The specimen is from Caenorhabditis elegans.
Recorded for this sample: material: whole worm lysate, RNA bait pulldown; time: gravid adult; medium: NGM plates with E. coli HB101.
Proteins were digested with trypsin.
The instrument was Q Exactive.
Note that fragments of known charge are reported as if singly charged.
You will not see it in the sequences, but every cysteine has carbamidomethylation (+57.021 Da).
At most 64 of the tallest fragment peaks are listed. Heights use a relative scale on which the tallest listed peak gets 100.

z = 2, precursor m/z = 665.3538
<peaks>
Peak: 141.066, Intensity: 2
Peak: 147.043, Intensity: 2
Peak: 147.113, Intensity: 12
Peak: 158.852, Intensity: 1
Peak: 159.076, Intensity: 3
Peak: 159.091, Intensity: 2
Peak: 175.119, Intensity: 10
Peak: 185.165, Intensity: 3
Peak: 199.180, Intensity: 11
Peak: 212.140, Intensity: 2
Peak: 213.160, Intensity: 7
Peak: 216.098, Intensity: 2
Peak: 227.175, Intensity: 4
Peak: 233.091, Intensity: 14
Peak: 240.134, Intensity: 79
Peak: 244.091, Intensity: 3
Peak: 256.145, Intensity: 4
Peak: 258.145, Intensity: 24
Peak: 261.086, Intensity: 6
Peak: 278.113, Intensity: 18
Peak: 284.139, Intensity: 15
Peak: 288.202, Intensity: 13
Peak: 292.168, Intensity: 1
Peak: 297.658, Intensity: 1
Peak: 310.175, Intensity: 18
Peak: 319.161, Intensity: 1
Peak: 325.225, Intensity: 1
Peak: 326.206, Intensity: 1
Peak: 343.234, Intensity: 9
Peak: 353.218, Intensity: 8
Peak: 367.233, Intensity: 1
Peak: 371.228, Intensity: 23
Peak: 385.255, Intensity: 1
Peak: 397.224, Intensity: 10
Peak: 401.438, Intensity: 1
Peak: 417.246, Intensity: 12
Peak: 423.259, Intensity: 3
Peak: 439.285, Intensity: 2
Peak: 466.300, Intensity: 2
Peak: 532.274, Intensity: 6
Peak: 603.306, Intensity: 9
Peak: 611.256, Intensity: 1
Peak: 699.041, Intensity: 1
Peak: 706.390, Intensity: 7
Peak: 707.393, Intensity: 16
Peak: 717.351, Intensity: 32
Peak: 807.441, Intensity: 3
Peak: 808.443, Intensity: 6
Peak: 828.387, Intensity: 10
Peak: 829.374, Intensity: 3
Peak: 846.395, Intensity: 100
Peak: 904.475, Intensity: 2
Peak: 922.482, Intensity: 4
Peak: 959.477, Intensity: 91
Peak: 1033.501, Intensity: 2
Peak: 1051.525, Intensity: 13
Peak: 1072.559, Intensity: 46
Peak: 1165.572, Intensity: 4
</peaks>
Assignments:
- 175.119: y1
- 288.202: y2
- 417.246: y3
- 532.274: y4
- 603.306: y5
- 717.351: y6
- 846.395: y7
- 959.477: y8
- 1072.559: y9
- 159.076: b2
- 258.145: b3
- 371.228: b4
- 828.387: y7-H2O
- 829.374: y7-NH3
- 141.066: b2-H2O
- 240.134: b3-H2O
- 353.218: b4-H2O
- 466.300: b5-H2O
- 343.234: a4
- 185.165: internal-VL-CO
- 199.180: internal-LI-CO
- 213.160: internal-VL
- 216.098: internal-EN-CO
- 227.175: internal-LI
- 244.091: internal-EN
Sequence: GTVLIENADELR
Estimated probability: 99%
Modified residues: none | Elemental formula: C56H96N16O21 | Mass error: -0.4 ppm | Intensity explained: 74% | Bond coverage: 10 of 11 | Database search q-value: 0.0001 | Source protein: T-complex protein 1 subunit theta (cct-8, Q9N358) | Protein positions: 255-266 | Protein's organism: Caenorhabditis elegans | Neutral mass: 1328.693 Da